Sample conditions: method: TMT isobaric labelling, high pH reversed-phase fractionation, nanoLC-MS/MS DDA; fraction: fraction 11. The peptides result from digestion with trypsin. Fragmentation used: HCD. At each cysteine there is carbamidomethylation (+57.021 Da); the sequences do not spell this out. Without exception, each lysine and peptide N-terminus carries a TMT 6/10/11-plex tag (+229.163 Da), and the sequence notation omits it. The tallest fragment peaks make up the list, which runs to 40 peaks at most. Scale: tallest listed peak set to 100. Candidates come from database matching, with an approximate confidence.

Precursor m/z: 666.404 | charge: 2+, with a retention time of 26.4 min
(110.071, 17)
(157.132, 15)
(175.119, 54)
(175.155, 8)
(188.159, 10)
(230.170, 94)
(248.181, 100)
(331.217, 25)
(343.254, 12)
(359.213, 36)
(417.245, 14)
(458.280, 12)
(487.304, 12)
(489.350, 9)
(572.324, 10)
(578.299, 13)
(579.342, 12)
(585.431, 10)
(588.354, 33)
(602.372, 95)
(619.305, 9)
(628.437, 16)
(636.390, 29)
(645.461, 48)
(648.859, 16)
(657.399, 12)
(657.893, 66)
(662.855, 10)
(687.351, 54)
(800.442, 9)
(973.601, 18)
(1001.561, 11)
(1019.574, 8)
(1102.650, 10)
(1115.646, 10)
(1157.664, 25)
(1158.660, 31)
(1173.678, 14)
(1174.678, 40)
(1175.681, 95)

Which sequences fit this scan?
EVNDLKR
Chance of being right: 98%

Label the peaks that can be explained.
175.119 y1, 230.170 cleaved tag, 331.217 a1, 359.213 b1, 458.280 b2, 487.304 y6²⁺, 572.324 b3, 628.437 y3-NH3, 645.461 y3, 657.399 precursor-H2O²⁺, 657.893 precursor-NH3²⁺, 687.351 b4, 800.442 b5, 973.601 y6

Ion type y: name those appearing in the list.
y1, y3 and y6.